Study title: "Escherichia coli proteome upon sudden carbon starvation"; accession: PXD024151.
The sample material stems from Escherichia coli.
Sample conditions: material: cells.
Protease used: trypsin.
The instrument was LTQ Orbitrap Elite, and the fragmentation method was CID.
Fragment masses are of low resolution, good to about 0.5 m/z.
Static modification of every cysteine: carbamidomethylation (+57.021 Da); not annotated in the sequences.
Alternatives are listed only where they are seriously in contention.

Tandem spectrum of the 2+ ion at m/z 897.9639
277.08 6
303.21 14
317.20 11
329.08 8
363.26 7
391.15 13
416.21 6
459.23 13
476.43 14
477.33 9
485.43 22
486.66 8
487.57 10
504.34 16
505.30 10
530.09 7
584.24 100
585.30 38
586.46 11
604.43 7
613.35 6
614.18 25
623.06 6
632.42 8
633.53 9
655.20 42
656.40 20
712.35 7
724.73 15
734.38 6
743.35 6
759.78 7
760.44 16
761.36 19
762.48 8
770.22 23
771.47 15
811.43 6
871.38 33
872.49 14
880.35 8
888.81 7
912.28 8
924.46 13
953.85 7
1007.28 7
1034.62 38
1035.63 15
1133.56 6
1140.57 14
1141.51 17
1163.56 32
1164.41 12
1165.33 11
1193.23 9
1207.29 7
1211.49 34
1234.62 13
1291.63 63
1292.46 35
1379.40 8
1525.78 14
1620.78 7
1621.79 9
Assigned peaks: 303.21 is y2 +QR, 416.21 is y3 +L, 487.57 is y4 +A, 584.24 is y5 +P, 655.20 is y6 +A, 770.22 is y7 +D, 871.38 is y8 +T, 1034.62 is y9 +Y, 1163.56 is y10 +E, 1234.62 is y11 +A, 1291.63 is y12 +G, 724.73 is y14²⁺ +GV, 759.78 is y15²⁺ +A, 277.08 is b2 +YI, 504.34 is b5 +AGV, 632.42 is b7 +GA, 761.36 is b8 +E, 924.46 is b9 +Y, 1140.57 is b11 +TD, 1211.49 is b12 +A, 1379.40 is b14 +PA, 1620.78 is b16 +LQ, 614.18 is b7-H2O, 743.35 is b8-H2O, 1007.28 is b10-H2O, 476.43 is a5, 604.43 is a7, 888.81 is parent-H2O²⁺, 585.30 is y5 13C, 656.40 is y6 13C, 762.48 is b8 13C, 872.49 is y8 13C, 1035.63 is y9 13C, 1164.41 is y10 13C, 1292.46 is y12 13C
Best candidate: YIAGVGAEYTDAPALQR
P(correct): 0.99
Other contenders: none close
Modifications: none
Molecular formula: C80H123N21O26
Calculated monoisotopic mass: 1793.8948 Da
Backbone bonds with an ion: 14 of 16
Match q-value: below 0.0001
Source protein: Adenine deaminase (ade, Q7A9L5)
Position in protein: 58-74
Measured neutral mass: 1793.913 Da
Stretches of unproven order: Y1-I2, G4-V5